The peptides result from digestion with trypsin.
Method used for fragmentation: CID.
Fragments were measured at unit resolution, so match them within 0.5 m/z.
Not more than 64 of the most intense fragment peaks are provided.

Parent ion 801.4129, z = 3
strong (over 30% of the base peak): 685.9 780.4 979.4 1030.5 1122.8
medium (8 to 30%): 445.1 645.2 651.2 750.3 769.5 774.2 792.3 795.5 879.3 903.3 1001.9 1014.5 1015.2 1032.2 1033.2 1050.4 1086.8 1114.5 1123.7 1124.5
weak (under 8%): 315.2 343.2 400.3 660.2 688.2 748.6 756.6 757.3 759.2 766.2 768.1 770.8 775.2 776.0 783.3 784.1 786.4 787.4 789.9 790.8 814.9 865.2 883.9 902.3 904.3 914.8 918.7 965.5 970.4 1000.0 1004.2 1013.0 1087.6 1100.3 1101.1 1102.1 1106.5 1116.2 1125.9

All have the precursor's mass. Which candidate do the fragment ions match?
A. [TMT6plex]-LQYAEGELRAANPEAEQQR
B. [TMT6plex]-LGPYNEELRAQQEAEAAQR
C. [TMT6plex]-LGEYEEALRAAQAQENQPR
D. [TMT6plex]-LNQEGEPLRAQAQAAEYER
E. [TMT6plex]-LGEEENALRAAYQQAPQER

Answer B: [TMT6plex]-LGPYNEELRAQQEAEAAQR. The b and y ion matches total 6 for A, 22 for B, 7 for C, 5 for D and 9 for E.

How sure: 0.99
Labelled peaks: {"a1": 315.2, "b1": 343.2, "b2": 400.3, "y4": 445.1, "y6": 645.2, "b9++": 651.2, "b4": 660.2, "y12++": 685.9, "y13++": 750.3, "y7 or b5": 774.2, "precursor-H2O+++": 795.5, "b13++": 879.3, "y8": 902.3, "b6": 903.3, "b6 isotope": 904.3, "b15++": 979.4, "y17++": 1001.9, "b16++": 1015.2, "y9 or y18++": 1030.5, "b7": 1032.2, "b7 isotope": 1033.2, "b17++": 1050.4, "b18++": 1114.5}